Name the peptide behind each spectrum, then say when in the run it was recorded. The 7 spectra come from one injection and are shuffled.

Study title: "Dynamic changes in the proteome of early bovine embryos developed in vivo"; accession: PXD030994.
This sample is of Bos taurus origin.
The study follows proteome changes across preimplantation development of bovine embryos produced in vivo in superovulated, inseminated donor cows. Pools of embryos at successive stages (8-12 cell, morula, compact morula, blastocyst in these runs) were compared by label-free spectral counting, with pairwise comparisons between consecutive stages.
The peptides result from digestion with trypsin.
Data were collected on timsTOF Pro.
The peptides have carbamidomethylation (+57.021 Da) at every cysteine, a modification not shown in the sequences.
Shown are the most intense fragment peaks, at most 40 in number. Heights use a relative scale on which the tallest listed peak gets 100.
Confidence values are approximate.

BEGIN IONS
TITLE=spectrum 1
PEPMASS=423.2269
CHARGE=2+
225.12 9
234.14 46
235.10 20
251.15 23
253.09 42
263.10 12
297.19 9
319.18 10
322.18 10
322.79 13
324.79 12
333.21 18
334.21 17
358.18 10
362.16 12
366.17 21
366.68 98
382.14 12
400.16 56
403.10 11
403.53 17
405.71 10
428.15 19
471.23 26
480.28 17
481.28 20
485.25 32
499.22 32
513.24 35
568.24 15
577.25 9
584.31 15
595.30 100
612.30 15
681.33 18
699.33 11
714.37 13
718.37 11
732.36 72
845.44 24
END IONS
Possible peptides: {"LHDFVSK": "very strong"}
Marked peaks: 234.14 y2, 251.15 b2, 253.09 HD internal, 333.21 y3, 366.17 b3, 366.68 y6(2+), 400.16 HDF internal, 480.28 y4, 499.22 HDFV internal, 513.24 b4, 584.31 a5, 595.30 y5, 612.30 b5, 681.33 b6-H2O, 699.33 b6, 732.36 y6
RT (min): 9.1

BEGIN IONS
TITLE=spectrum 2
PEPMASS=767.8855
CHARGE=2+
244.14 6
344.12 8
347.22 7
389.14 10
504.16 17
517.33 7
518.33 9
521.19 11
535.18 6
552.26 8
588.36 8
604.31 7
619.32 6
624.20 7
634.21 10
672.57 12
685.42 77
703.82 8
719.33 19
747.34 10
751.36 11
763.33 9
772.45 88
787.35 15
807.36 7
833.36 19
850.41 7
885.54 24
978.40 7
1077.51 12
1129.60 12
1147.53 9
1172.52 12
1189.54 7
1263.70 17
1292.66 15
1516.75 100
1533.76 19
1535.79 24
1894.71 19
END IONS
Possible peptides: {"QNYDELSPAGLISK": "very strong"}
Marked peaks: 347.22 y3, 389.14 b3-NH3, 504.16 b4-NH3, 517.33 y5, 521.19 b4, 588.36 y6, 685.42 y7, 763.33 b6, 772.45 y8, 885.54 y9, 1129.60 y11, 1292.66 y12
RT (min): 62.0

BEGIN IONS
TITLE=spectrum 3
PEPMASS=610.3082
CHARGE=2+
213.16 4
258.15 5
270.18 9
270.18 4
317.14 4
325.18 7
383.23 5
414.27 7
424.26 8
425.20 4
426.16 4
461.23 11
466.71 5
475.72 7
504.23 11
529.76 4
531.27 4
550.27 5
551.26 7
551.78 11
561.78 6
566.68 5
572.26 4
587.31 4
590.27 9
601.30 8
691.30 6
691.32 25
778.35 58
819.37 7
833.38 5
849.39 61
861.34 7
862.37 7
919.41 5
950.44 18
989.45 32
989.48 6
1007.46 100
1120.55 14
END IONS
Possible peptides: {"VLGTASTEEGQK": "very strong"}
Marked peaks: 213.16 b2, 258.15 y2-NH3, 270.18 b3, 317.14 GTAS internal, 424.26 b5-H2O, 425.20 y8(2+), 461.23 y4, 466.71 y9-H2O(2+), 475.72 y9(2+), 504.23 y10(2+), 551.78 y11-H2O(2+), 572.26 y5-H2O, 590.27 y5, 601.30 parent-H2O(2+), 691.32 y6, 778.35 y7, 849.39 y8, 950.44 y9, 989.45 y10-H2O, 1007.46 y10, 1120.55 y11
RT (min): 9.4

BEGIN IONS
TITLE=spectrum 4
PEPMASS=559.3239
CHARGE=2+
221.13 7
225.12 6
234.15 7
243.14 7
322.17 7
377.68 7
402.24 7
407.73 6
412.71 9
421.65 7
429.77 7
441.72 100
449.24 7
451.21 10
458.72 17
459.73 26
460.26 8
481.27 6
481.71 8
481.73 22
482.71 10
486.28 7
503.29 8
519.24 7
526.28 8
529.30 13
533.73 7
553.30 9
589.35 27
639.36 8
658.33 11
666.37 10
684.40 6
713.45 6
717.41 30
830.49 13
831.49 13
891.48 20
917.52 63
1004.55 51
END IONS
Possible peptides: {"LSSLQLELSK": "very strong"}
Marked peaks: 234.15 y2, 529.30 b5, 589.35 y5, 717.41 y6, 830.49 y7, 831.49 y7+i, 917.52 y8, 1004.55 y9
RT (min): 49.2

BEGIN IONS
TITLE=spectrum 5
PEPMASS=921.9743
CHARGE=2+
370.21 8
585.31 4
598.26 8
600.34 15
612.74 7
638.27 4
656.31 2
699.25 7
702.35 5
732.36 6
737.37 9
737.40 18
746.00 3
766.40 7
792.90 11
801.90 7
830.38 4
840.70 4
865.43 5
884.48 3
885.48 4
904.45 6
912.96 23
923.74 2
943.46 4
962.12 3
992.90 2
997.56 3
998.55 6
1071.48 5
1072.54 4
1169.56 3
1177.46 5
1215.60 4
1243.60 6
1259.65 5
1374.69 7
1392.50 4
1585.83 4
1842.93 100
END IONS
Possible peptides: {"IQQVDFDLFHPSLQR": "very strong"}
Marked peaks: 370.21 b3, 600.34 y5, 737.37 y12(2+), 737.40 y6, 792.90 y13-NH3(2+), 865.43 y14(2+), 884.48 y7, 912.96 parent-H2O(2+), 997.56 y8, 1243.60 b10, 1259.65 y10, 1374.69 y11, 1842.93 parent
RT (min): 73.3

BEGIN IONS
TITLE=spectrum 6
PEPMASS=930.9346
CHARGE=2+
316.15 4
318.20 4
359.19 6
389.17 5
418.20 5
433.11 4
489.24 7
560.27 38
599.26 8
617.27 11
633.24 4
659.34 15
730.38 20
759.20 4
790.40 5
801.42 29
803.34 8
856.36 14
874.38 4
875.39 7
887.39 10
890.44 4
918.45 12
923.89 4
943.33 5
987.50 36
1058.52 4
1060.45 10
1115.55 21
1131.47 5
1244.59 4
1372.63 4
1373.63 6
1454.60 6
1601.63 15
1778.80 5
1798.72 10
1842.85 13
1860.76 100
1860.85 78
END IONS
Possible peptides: {"LSDATEEGAWAAVAADQR": "very strong"}
Marked peaks: 316.15 b3, 418.20 y3, 489.24 y4, 560.27 y5, 599.26 b6-H2O, 617.27 b6, 659.34 y6, 730.38 y7, 801.42 y8, 803.34 b8, 856.36 b9-H2O, 874.38 b9, 987.50 y9, 1058.52 y10, 1060.45 b10, 1115.55 y11, 1244.59 y12, 1372.63 b14, 1373.63 y13, 1860.85 parent
RT (min): 57.5

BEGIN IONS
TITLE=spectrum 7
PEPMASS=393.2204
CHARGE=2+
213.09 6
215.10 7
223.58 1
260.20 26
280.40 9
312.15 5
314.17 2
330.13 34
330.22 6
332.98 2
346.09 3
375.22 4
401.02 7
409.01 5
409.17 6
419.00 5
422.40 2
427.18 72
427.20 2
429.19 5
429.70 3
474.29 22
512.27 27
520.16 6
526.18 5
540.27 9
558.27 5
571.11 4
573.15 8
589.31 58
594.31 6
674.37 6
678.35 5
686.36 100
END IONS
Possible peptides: {"VPDVDIK": "strong"}
Marked peaks: 213.09 PD internal, 215.10 DV internal, 260.20 y2, 330.13 DVD internal, 375.22 y3, 427.18 PDVD internal, 474.29 y4, 589.31 y5, 686.36 y6
RT (min): 25.6